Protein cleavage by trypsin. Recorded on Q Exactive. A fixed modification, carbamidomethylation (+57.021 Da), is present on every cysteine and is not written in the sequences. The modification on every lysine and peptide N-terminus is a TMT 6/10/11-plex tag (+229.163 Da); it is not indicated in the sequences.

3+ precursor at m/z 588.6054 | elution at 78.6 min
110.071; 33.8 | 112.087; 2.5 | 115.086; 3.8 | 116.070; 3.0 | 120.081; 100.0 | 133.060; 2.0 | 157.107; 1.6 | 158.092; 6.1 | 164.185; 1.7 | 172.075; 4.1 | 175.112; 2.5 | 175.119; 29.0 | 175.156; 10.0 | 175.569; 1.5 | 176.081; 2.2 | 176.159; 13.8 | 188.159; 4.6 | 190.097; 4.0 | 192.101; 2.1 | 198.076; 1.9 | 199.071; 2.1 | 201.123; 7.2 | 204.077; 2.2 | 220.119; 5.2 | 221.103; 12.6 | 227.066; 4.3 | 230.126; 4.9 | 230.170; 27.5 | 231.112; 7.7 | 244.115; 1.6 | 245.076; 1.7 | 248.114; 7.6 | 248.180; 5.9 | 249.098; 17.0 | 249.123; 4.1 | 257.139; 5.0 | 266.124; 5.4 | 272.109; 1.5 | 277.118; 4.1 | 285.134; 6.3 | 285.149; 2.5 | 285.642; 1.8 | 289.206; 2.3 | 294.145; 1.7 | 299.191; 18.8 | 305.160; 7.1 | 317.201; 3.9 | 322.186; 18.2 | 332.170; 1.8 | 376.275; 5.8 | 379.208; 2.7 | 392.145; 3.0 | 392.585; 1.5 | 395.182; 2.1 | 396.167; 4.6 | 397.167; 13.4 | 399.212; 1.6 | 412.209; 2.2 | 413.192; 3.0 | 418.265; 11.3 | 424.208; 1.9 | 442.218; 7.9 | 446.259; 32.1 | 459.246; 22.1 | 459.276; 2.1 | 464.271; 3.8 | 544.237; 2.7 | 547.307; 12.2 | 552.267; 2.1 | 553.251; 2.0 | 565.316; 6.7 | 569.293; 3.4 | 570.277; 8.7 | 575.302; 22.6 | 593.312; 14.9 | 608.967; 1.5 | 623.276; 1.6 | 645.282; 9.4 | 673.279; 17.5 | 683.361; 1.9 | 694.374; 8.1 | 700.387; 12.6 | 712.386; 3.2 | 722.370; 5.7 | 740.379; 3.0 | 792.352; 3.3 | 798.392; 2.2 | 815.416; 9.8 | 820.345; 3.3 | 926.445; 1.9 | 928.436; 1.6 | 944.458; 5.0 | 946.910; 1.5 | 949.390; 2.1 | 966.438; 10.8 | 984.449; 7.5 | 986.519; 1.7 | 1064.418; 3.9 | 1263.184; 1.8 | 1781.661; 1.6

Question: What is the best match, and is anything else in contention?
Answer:
1) S[Phospho]FEFEDIQHFR (0.99)

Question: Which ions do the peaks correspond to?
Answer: imm. H (110.071) | imm. R-NH3 (112.087) | imm. F (120.081) | y1-H2O (157.107) | y1-NH3 (158.092) | y1 (175.119) | ED-H2O internal (227.066) | y3^2+ (230.126) | cleaved tag (230.170) | ED internal (245.076) | FE-CO internal (249.123) | HF-CO internal (257.139) | QH internal (266.124) | FE internal (277.118) | HF internal (285.134) | y4-NH3^2+ (285.642) | y2-NH3 (305.160) | y2 (322.186) | IQH internal (379.208) | FED internal (392.145) | b1 (397.167) | QHF internal (413.192) | y3-NH3 (442.218) | b2-H3PO4 (446.259) | y3 (459.246) | b2 (544.237) | y4-H2O (569.293) | y4-NH3 (570.277) | b3-H3PO4 (575.302) | a3 (645.282) | b3 (673.279) | y5-NH3 (683.361) | y5 (700.387) | b4-H3PO4 (722.370) | a4 (792.352) | y6-NH3 (798.392) | y6 (815.416) | b4 (820.345) | y7-H2O (926.445) | y7 (944.458) | b5 (949.390) | b6-H3PO4 (966.438) | b6 (1064.418)